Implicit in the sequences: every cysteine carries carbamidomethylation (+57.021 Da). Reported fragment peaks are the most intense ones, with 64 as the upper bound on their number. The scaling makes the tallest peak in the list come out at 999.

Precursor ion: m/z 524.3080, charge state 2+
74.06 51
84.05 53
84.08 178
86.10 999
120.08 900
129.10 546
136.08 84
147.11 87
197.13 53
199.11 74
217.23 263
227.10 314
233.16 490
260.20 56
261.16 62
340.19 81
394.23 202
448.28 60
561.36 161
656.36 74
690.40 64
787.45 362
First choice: LFPEISTKI
Confidence: 0.99
PTMs: none
Formula: C50H82N10O14
Theoretical neutral mass: 1046.6012 Da
Share of listed intensity explained: 80%
Bonds covered: 5 of 8
Taxon: Streptococcus mutans
Residues whose order the peaks leave open: L1-F2, S6-T7, K8-I9
Fragment assignments: y2 = 260.20; y4 = 448.28; y5 = 561.36; y6 = 690.40; y7 = 787.45; y7(2+) = 394.23; b2 = 261.16; a2 = 233.16; PE-CO internal = 199.11; PE internal = 227.10; PEI internal = 340.19; PEISTK internal = 656.36; imm. T = 74.06; imm. E-H2O = 84.05; imm. K-NH3 = 84.08; imm. L/I = 86.10; imm. F = 120.08

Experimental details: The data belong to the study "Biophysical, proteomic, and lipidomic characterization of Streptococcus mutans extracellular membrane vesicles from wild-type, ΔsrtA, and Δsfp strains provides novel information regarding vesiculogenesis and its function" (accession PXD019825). Species of origin: Streptococcus mutans serotype C. Conditions of this sample: material: cytoplasmic membrane; medium: Terleckyj defined medium; genotype: sfp deletion. Digestion protease: trypsin. Mass spectrometer: Q Exactive HF.